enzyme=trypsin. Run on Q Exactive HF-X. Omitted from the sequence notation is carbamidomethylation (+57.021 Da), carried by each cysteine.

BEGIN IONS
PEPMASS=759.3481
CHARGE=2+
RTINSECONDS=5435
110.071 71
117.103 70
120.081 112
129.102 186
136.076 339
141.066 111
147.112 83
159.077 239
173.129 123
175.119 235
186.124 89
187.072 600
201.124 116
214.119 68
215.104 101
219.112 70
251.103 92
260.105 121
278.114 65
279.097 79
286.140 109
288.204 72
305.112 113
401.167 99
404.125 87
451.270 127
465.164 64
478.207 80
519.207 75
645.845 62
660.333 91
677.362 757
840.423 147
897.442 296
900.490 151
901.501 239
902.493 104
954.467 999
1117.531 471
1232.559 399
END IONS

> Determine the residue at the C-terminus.
Arginine (R).

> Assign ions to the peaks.
136.076 immonium Y; 159.077 a2; 175.119 y1; 187.072 b2; 215.104 VD internal; 251.103 DY-CO internal; 278.114 YGG internal; 279.097 DY internal; 286.140 b3; 288.204 y2; 401.167 b4; 451.270 y3; 660.333 y5-NH3; 677.362 y5; 840.423 y6; 897.442 y7; 954.467 y8; 1117.531 y9; 1232.559 y10

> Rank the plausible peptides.
GEVDYGGYPEYLR - 99%

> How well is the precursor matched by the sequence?
From the calculated m/z, 759.3490, an error of -1.2 ppm follows.

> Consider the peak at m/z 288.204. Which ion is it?
m/z 288.204 is due to y2, that is, the last 2 residues (LR), charge 1+.

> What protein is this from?
Sulfotransferase domain-containing protein (DPMN_031706, A0A9D4M3L8, Dreissena polymorpha), residues 172 to 184; it is shared, with other genes numbering 3.